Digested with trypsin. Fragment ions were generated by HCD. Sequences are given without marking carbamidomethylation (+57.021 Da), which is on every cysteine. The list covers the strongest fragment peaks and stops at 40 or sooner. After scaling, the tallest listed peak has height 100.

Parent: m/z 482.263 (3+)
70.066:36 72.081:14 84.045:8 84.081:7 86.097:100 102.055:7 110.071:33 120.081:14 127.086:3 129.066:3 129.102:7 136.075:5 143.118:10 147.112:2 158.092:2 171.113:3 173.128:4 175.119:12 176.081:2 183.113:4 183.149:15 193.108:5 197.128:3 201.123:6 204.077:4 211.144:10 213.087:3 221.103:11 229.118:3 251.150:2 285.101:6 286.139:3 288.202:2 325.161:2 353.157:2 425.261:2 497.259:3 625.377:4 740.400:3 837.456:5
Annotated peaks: y1 +R (175.119), y2 +L (288.202), y3 +H (425.261), y5 +SL (625.377), y6 +D (740.400), y7 +P (837.456), b2 +M(+15.99)H (285.101), y1-NH3 (158.092), b2-CH4SO (221.103), internal SL-CO (173.128), internal SL-H2O (183.113), internal PL-CO (183.149), internal SL (201.123), internal PL (211.144), internal PD (213.087), internal LH (251.150), imm. P (70.066), imm. L/I (86.097), imm. H (110.071)
Sequence: M(+15.99)HPLLPDSLHLR [confident, 99%]
Modified residues: oxidation on M1 | Theoretical neutral mass: 1443.7657 Da | Cleavages seen: 7 of 11 | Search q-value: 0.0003 | Observed mass: 1443.767 Da | Order not shown by the fragments: M1-H2, P3-L5, S8-L9